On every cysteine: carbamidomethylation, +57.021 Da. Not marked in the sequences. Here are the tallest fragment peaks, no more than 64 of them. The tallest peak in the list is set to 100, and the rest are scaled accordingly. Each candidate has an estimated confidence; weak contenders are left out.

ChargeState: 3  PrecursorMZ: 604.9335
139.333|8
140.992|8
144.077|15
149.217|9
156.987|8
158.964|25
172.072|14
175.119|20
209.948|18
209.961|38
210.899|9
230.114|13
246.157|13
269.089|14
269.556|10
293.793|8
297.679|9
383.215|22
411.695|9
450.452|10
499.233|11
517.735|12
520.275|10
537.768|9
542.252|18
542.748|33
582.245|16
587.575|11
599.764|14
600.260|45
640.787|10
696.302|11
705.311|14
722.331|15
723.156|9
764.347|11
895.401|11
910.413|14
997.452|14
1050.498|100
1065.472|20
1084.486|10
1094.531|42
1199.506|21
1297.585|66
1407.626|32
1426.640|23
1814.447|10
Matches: {"NGNTQVDSSSTSN(+0.98)HHAR": 0.95}
Elemental formula: C69H109N27O31 | Error: +0.2 ppm | Explained intensity: 37% | Cleavages seen: 12 of 16 | From protein: Signal peptidase I (NCAV_0292, A0A2K5APB7) | Stretches of unproven order: N1-G2, Q5-V6, S10-T11, S12-N13
Peak identities: 144.077 a2; 172.072 b2; 175.119 y1; 246.157 y2; 269.089 b3-17; 383.215 y3; 499.233 y9^2; 520.275 y4; 542.748 y10^2; 600.260 y11^2; 640.787 y12-18^2; 705.311 y6-17; 722.331 y6; 764.347 y14^2; 910.413 y8; 997.452 y9; 1084.486 y10; 1199.506 y11; 1426.640 y13

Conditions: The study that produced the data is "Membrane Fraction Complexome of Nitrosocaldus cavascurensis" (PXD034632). The biological source of the sample is Candidatus Nitrosocaldus cavascurensis. The sample: material: cell membrane fraction; medium: freshwater medium with 1 mM ammonium chloride and 1 mM pyruvate; setting: bioreactor batch culture at 68 °C, pH 7.0; extract: n-dodecyl-beta-D-maltoside solubilized membrane proteins, blue-native PAGE gel bands. The peptides come from proteins digested with trypsin. These spectra were measured on Q Exactive HF. The software merged each recognised isotope cluster into one peak at charge 1.